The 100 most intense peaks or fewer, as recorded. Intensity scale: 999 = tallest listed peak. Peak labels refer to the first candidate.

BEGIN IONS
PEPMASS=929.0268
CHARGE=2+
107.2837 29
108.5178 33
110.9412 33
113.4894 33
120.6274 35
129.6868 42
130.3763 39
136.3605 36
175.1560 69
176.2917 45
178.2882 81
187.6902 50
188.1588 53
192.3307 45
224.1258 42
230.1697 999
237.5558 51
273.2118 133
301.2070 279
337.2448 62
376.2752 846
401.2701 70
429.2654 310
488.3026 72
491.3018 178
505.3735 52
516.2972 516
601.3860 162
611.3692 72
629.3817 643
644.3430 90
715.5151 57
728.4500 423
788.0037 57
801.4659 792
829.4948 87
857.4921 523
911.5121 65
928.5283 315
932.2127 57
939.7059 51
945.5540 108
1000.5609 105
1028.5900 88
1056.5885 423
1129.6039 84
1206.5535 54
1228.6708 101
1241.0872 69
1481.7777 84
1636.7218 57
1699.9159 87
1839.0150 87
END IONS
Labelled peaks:
* 230.1697 = whole tag
* 376.2752 = y1
* 801.4659 = y5
* 629.3817 = b4
* 857.4921 = b6
* 516.2972 = b3
* 728.4500 = b5
* 1056.5885 = b8
* 429.2654 = b2
* 301.2070 = b1
* 491.3018 = y2
* 601.3860 = a4
* 273.2118 = a1
* 1000.5609 = y7
* 1228.6708 = y9
* 1028.5900 = a8
* 829.4948 = a6
* 1129.6039 = y8
* 1481.7777 = b12
* 488.3026 = a3
* 611.3692 = b4-18
* 401.2701 = a2
Candidates:
  (tmt)-AQSLVEAQPNVDK(tmt) [99%]
Share of listed intensity explained: 78%
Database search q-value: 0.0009
Protein: 2-oxoglutarate dehydrogenase complex component E1 (Ogdh, Q60597)
Protein positions: 110-122
Organism: Mus musculus
Termini: one end was not made by the enzyme
Order not shown by the fragments: A7-Q8, P9-V11

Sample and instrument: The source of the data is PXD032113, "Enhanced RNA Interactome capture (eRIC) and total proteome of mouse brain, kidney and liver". This one is from Mus musculus. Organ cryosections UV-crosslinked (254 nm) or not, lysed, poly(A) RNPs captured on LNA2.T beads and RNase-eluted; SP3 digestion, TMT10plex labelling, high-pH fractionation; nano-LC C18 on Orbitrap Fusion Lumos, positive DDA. Experimental condition: strain: C57BL/6J; genotype: wild type. The proteins were cleaved with trypsin. The instrument in this experiment was Orbitrap Fusion Lumos.